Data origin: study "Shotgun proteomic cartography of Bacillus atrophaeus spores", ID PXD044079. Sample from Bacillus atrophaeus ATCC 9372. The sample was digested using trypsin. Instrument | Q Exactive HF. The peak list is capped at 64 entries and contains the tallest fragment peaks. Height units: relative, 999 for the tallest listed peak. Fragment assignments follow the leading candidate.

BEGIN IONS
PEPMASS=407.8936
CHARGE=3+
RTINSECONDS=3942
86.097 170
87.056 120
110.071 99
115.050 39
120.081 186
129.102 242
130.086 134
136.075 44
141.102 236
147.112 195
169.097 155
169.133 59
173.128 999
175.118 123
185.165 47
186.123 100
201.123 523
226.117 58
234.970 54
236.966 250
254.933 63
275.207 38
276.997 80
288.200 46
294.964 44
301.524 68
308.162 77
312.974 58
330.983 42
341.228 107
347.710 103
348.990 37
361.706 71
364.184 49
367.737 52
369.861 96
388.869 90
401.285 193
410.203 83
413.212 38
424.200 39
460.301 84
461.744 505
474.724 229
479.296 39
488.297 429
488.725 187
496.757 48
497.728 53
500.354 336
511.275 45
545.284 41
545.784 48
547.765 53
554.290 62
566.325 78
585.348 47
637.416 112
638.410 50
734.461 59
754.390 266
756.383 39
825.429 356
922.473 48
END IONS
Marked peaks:
m/z 147.11: y1
m/z 275.21: y2
m/z 479.30: y4
m/z 566.33: y5
m/z 754.39: y7
m/z 825.43: y8
m/z 413.21: y8(2+)
m/z 922.47: y9
m/z 461.74: y9(2+)
m/z 308.16: y9(3+)
m/z 511.28: y10(2+)
m/z 201.12: b2
m/z 129.10: y1-H2O
m/z 130.09: y1-NH3
m/z 173.13: a2
m/z 141.10: PA-CO internal
m/z 169.10: PA internal
m/z 186.12: GK internal
m/z 226.12: PAG internal
m/z 86.10: imm L/I
m/z 120.08: imm F
Best hit: SLVPAGMSFGKK (prob. 0.99)
Mods: none; Error: +0.2 ppm; Backbone bonds with an ion: 8 of 11; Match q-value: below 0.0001; Species: Bacillus atrophaeus; Stretches of unproven order: S1-L2, G6-M7, F9-G10
Probable co-eluting peptide: RALFPHVLLR (3+), giving y1 175.12, y2 288.20, b3 341.23, y3 401.29, b4 488.30, y4 500.35, b5 585.35, y5 637.42, y6 734.46